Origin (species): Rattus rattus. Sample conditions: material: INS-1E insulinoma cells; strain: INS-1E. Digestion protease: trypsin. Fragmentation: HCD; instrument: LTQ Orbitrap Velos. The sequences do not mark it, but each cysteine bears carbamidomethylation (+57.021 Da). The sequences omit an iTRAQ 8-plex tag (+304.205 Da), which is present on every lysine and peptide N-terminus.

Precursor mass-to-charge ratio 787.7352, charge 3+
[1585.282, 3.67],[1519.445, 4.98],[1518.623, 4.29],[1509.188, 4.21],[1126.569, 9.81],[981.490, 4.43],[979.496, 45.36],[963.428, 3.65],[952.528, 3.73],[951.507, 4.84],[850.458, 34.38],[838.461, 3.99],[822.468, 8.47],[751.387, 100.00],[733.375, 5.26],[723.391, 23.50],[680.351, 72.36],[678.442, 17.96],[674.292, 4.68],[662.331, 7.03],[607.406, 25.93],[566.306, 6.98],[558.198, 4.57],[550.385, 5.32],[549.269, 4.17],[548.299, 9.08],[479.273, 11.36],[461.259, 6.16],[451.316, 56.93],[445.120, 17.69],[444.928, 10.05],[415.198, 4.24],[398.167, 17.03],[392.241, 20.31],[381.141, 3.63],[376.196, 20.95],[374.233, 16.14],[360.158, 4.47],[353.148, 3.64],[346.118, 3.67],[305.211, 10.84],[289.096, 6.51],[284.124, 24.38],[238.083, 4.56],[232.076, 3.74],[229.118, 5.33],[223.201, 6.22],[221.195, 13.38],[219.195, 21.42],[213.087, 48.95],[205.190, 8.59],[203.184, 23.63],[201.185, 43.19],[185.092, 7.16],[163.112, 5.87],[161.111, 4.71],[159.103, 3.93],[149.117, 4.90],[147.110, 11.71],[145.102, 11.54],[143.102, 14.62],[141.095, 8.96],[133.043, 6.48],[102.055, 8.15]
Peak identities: 451.316 [y1 +K], 550.385 [y2 +V], 607.406 [y3 +G], 678.442 [y4 +A], 392.241 [b1 +S], 479.273 [b2 +S], 566.306 [b3 +S], 680.351 [b4 +N], 751.387 [b5 +A], 850.458 [b6 +V], 979.496 [b7 +E], 1126.569 [b8 +F], 461.259 [b2-18], 548.299 [b3-18], 662.331 [b4-18], 733.375 [b5-18], 723.391 [a5], 822.468 [a6], 951.507 [a7], 185.092 [PD-28 internal], 213.087 [PD internal], 229.118 [VE internal], 232.076 [CA internal], 284.124 [PDA internal], 289.096 [CAG internal], 346.118 [ANC internal], 360.158 [FPD internal], 398.167 [PDAN internal], 558.198 [PDANC internal], 102.055 [Imm-E], 133.043 [Imm-C(cam)], 305.211 [whole tag]
Shortlist:
- SSSNAVEFPDANCAGVK [99%]
Modifications: only the fixed ones
Molecular formula: C86[13C]14H161N27[15N]2O34S
Monoisotopic mass: 2360.1892 Da
Backbone bonds with an ion: 12 of 16
Neutral mass: 2360.184 Da